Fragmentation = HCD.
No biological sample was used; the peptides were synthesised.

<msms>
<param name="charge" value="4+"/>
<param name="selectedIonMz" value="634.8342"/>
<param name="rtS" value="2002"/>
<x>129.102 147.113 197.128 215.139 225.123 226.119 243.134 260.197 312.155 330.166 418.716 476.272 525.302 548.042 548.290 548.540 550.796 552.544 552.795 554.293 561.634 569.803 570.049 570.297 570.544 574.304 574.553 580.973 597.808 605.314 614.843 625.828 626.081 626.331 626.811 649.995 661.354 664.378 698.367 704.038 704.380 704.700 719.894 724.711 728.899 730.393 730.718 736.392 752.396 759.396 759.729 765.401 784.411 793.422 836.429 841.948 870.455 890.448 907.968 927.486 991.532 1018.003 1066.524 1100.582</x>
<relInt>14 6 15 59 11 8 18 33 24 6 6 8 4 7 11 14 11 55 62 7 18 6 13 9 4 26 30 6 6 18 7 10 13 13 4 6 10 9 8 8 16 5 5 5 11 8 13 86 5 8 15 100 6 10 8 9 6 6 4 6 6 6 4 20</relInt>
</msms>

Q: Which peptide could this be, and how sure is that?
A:
#1 EISPQKNGPEEVKPLGEVETDLK (99%)

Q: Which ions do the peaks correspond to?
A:
mz,ion
129.10,y1-H2O+
147.11,y1+
215.14,a2+
225.12,b2-H2O+
226.12,int. PQ
243.13,b2+
260.20,y2+
312.16,b3-H2O+
330.17,b3+
418.72,b8-H2O++
476.27,y4+
550.80,y10++
552.54,y20++++
552.80,y20++++ M+1
561.63,y15+++
574.30,y21++++
574.55,y21++++ M+1
605.31,y5+
614.84,y11++
661.35,y18+++
664.38,y12++
704.04,y19+++
704.38,y6+
719.89,y13-H2O++
728.90,y13++
736.39,y20+++
765.40,y21+++
784.41,y14-H2O++
793.42,y14++
836.43,b8-H2O+
841.95,y15++
870.46,y16++
890.45,y8+
907.97,b17-H2O++
927.49,y17++
991.53,y18++
1100.58,y10+